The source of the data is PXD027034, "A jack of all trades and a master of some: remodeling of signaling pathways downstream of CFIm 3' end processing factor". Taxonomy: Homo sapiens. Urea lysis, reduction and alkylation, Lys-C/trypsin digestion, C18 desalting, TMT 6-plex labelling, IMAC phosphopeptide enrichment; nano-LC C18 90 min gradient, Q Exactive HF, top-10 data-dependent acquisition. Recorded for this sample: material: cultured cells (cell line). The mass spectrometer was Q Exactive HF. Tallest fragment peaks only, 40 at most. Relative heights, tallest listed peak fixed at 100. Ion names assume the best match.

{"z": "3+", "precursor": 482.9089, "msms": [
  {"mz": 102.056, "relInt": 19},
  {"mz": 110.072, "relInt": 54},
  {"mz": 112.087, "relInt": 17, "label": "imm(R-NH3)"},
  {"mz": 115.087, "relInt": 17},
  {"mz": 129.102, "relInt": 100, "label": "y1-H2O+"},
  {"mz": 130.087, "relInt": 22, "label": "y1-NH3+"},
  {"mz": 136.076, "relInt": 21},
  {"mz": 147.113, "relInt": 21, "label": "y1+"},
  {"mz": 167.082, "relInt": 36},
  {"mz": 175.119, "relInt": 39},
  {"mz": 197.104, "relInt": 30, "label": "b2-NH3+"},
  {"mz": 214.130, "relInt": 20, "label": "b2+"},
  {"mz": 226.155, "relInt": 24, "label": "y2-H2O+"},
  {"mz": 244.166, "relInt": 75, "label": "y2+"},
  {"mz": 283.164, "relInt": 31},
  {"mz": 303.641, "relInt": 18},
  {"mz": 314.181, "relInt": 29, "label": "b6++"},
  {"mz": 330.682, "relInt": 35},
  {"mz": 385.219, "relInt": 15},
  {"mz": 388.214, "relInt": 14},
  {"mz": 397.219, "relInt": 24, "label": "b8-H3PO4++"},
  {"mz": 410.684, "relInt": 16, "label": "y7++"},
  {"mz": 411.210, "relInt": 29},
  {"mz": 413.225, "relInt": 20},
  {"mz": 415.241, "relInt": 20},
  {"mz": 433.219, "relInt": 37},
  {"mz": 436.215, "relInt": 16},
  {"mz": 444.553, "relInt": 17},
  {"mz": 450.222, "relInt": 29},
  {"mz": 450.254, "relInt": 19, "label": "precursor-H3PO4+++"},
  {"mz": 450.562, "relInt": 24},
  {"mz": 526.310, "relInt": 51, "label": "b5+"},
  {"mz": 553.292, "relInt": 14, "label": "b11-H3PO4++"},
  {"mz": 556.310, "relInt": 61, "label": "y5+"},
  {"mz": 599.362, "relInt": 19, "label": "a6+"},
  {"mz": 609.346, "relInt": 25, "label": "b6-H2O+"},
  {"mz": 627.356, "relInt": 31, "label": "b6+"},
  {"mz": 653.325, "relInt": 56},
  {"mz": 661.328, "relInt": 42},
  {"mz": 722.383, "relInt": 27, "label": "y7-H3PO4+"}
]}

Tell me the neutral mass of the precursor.
In daltons, 1445.705, from (m/z − 1.00728) × 3.

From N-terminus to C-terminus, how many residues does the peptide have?
13 residues in total.

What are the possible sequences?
{"GRPSKTPS[Phospho]PSQPK": "very high, 99%"}